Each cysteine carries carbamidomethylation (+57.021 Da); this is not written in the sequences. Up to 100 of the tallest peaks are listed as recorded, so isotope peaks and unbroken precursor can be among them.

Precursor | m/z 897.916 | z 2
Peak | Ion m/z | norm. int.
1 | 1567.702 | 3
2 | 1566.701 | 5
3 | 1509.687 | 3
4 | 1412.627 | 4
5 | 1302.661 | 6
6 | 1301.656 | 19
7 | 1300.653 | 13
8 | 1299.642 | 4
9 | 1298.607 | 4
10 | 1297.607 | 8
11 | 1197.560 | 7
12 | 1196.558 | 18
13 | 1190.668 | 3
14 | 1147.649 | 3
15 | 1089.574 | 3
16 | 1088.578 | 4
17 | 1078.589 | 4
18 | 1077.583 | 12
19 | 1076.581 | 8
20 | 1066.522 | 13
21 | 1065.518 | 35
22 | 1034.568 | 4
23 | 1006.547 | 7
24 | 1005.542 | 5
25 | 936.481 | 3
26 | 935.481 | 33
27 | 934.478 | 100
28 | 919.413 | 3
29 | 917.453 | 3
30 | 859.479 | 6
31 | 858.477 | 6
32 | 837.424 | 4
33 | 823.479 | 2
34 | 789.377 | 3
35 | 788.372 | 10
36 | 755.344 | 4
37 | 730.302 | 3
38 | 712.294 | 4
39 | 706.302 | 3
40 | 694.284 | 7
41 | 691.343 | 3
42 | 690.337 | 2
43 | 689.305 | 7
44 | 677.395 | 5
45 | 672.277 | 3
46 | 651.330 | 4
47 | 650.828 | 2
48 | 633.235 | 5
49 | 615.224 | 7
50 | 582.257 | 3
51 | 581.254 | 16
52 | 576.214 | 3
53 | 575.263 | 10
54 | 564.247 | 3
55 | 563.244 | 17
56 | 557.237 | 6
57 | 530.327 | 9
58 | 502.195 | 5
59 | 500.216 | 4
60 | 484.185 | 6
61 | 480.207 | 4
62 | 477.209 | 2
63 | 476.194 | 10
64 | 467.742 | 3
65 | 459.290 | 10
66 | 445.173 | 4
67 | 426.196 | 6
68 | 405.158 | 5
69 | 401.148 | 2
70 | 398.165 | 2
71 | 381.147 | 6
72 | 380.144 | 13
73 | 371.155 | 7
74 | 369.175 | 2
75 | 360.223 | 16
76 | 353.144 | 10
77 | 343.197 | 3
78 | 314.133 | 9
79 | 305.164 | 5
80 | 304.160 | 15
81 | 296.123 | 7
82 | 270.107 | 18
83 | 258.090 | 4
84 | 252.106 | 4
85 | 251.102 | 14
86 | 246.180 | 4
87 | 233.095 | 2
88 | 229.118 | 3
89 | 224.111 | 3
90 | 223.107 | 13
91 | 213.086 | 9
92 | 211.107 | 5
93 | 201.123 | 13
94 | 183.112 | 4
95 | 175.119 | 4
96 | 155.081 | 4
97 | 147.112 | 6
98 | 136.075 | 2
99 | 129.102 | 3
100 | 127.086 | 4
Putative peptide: EVGPDTMMPCFAVNVK - 99%
PTMs: only the fixed ones
Elemental formula: C77H123N19O24S3
Calculated monoisotopic mass: 1793.8150 Da
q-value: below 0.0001
Order taken from the database: E1-V2
What each peak is:
127.086 → internal GP-28
129.102 → y1-18
147.112 → y1
155.081 → internal GP
201.123 → a2
211.107 → b2-18
213.086 → internal PD
229.118 → b2
233.095 → internal TM
246.180 → y2
258.090 → internal PC
270.107 → internal GPD
296.123 → internal PDT-18
314.133 → internal PDT
343.197 → y3-17
360.223 → y3
369.175 → internal VGPD
371.155 → internal GPDT
405.158 → internal PCF
445.173 → internal PDTM
459.290 → y4
467.742 → y8^2
476.194 → internal PCFA
480.207 → b5-18
530.327 → y5
575.263 → internal PCFAV
576.214 → internal PDTMM
581.254 → b6-18
582.257 → b6-18 M+1
677.395 → y6
689.305 → internal PCFAVN
712.294 → b7-18
730.302 → b7
755.344 → y13^2
837.424 → y7
917.453 → y8-17
934.478 → y8
935.481 → y8 M+1
936.481 → y8 M+2
1065.518 → y9
1066.522 → y9 M+1
1196.558 → y10
1197.560 → y10 M+1
1297.607 → y11
1298.607 → y11 M+1
1412.627 → y12
1509.687 → y13
1566.701 → y14
1567.702 → y14 M+1

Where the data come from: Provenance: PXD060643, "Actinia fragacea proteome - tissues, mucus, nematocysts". Origin (species): Actinia fragacea. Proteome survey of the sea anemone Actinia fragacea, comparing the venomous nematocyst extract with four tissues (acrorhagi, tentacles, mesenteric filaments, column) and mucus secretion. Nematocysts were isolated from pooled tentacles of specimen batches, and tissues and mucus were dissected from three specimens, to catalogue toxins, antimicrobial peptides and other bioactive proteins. Recorded for this sample: material: nematocysts; extract: SDT buffer protein extract, trypsin digest. Proteolysis: trypsin. Recorded on Q Exactive HF.